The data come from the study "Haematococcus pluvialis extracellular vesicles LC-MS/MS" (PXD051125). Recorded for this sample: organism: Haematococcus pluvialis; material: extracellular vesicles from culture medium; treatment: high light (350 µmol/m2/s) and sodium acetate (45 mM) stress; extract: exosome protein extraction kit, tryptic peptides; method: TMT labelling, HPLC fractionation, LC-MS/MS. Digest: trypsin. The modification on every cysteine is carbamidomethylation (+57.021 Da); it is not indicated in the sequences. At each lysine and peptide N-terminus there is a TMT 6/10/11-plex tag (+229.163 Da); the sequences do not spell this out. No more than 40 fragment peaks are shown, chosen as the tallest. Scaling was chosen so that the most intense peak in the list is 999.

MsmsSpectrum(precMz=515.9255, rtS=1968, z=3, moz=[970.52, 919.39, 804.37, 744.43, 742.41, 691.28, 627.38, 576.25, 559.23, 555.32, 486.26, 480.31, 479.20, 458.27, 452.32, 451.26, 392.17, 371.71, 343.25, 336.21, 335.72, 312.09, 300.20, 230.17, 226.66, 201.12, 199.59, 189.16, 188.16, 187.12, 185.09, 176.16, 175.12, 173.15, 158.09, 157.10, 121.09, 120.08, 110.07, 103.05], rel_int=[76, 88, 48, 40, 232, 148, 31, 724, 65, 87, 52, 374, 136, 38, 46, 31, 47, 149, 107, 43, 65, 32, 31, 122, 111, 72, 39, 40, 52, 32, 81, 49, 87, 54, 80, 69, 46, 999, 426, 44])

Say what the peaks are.
y1 +R (175.12) | y3 +CG (392.17) | y4 +S (479.20) | y5 +P (576.25) | y6 +D (691.28) | y7 +I (804.37) | y8 +D (919.39) | b1 +I (343.25) | b2 +H (480.31) | b3 +F (627.38) | b4 +D (742.41) | b4++ (371.71) | b6 +ID (970.52) | y1-NH3 (158.09) | y5-NH3 (559.23) | a2 (452.32) | imm H (110.07) | imm F (120.08) | whole tag (230.17)

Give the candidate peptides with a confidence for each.
IHFDIDPSCGR
Probability: 99%

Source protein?
DUF3707 domain-containing protein (HaLaN_06928, A0A699YMV1, Haematococcus lacustris), residues 6 to 16.

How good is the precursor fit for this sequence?
The theoretical value, m/z 515.9276, yields a relative error of -4.0 ppm.

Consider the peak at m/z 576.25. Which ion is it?
The peak at m/z 576.25 is the ion y5, which here means the last 5 residues (PSCGR), charge 1+.